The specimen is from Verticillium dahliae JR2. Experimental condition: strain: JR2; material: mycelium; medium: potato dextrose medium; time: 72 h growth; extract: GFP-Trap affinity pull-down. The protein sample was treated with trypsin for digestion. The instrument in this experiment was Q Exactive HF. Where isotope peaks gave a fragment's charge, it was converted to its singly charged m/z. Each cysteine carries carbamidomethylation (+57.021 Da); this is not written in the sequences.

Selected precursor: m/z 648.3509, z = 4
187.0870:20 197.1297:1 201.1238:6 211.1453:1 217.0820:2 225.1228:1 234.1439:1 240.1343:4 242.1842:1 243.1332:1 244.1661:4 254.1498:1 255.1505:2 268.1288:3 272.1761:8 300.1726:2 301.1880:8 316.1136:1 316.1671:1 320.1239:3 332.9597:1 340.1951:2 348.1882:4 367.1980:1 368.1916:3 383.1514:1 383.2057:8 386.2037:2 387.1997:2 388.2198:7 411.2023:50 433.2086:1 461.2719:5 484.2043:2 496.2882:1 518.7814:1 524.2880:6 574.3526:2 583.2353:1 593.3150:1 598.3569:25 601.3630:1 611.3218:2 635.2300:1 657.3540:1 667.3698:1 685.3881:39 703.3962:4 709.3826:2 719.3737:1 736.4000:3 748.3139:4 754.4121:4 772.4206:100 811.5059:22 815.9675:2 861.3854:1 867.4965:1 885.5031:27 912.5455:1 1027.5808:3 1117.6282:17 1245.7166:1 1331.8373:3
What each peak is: 234.1439: y2 +SK, 348.1882: y3 +N, 461.2719: y4 +I, 574.3526: y5 +I, 703.3962: y6 +E, 1117.6282: y10, 1245.7166: y11 +K, 815.9675: y16++, 316.1136: b3 +EAD, 748.3139: b7, 861.3854: b8 +L, 685.3881: y6-H2O, 583.2353: b6-H2O
Assignment: EADIDGFLVGGASLKPAFVEIINSK
Confidence: high, 90%
Also possible: -
Molecular formula: C118H188N28O37; Monoisotopic mass: 2589.3690 Da; Protein match: Triosephosphate isomerase (BJF96_g1677, A0A2J8EY50); Taxon: Verticillium dahliae; Observed mass: 2589.374 Da